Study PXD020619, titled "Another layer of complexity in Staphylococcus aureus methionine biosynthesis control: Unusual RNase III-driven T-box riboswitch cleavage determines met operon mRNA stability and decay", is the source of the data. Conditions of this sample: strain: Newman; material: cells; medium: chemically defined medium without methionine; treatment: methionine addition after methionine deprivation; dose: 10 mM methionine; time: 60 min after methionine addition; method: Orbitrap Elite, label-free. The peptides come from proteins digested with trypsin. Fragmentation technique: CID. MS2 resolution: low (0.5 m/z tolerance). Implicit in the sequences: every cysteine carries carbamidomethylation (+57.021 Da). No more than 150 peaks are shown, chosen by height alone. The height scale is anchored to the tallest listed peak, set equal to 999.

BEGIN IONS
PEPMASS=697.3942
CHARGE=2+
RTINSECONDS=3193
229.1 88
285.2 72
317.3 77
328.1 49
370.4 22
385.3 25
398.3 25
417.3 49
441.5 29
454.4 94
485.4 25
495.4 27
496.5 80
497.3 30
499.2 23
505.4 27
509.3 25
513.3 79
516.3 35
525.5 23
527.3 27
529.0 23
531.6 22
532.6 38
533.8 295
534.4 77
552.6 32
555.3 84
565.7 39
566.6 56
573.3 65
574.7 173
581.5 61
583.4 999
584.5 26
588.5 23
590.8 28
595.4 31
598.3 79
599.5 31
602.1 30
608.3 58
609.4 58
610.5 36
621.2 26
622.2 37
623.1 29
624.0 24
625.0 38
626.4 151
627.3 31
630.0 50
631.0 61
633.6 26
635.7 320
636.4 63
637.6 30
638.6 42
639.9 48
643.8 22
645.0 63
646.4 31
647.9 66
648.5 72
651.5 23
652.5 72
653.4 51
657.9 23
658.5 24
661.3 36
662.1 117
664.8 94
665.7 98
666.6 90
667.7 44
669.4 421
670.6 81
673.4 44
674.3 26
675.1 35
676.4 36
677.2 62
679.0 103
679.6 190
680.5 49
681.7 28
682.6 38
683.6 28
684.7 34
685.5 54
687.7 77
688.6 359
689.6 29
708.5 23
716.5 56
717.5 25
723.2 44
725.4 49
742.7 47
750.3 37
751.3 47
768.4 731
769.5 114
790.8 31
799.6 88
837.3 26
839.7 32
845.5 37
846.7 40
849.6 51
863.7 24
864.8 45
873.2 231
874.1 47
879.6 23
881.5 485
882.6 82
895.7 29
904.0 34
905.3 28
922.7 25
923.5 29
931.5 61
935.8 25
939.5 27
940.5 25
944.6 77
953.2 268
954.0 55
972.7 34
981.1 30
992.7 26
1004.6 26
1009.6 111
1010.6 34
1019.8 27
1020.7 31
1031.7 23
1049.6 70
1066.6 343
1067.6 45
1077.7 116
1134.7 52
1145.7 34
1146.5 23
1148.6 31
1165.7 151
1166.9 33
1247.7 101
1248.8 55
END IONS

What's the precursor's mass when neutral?
Taking the proton mass 1.00728 off the m/z and then multiplying by 2 gives 1392.774 Da.

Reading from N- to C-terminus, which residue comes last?
The residue is lysine (K).

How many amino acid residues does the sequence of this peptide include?
13 residues.

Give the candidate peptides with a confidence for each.
  VEVGQIVNTHGIK [high, 99%]

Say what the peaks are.
b2 229.1 | y3 317.3 | b4 385.3 | y4 454.4 | b5 513.3 | y10²⁺ 533.8 | y5 555.3 | y11²⁺ 583.4 | b6-H2O 608.3 | b6 626.4 | b6 iso1 627.3 | y6 669.4 | p-H2O²⁺ 688.6 | b7-NH3 708.5 | b7 725.4 | y7 768.4 | y7 iso1 769.5 | y8 881.5 | y8 iso1 882.6 | b9-NH3 923.5 | y9 1009.6 | y9 iso1 1010.6 | y10 1066.6 | y10 iso1 1067.6 | b10 1077.7 | b11 1134.7 | y11-NH3 1148.6 | y11 1165.7 | y11 iso1 1166.9 | b12 1247.7 | b12 iso1 1248.8

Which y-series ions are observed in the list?
y3, y4, y5, y6, y7, y8, y9, y10 and y11.

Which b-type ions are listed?
b2, b4, b5, b6, b7, b10, b11 and b12.

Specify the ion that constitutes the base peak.
It is y11²⁺ at m/z 583.4: the last 11 residues (VGQIVNTHGIK), charge 2+.

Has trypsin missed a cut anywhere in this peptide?
No site was missed.